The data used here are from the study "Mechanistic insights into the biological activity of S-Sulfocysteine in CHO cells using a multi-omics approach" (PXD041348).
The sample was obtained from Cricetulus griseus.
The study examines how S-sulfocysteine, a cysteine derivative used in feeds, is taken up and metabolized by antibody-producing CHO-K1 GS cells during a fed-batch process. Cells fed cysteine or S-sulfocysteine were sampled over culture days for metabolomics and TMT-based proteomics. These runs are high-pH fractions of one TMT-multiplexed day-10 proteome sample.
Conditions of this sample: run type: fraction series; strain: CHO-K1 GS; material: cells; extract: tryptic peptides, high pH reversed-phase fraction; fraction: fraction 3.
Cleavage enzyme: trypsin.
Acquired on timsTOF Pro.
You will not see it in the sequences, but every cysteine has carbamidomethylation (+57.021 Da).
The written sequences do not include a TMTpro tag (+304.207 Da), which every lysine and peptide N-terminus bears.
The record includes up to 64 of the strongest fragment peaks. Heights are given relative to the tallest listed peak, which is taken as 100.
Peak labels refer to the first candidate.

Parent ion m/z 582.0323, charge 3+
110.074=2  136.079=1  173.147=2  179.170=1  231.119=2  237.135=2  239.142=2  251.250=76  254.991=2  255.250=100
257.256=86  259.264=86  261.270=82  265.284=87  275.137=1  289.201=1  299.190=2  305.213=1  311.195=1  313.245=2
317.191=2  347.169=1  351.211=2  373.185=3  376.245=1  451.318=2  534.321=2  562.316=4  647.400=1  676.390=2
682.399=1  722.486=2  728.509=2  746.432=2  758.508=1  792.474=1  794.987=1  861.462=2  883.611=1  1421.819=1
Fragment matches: 562.316 = b3, 861.462 = b6, 451.318 = y1, 746.432 = b5, 534.321 = a3, 647.400 = y6-H2O^2, 305.213 = whole tag, 376.245 = b1, 883.611 = y2
Peptide call: AGELADKK (fairly high)
Mods: only the fixed ones | Elemental formula: C59[13C]21H137N13[15N]6O22 | Explained intensity: 3% | Cleavages seen: 5 of 7 | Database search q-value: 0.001 | Taxon: Cricetulus griseus | Precursor neutral mass: 1743.075 Da | Order not shown by the fragments: G2-E3, L4-A5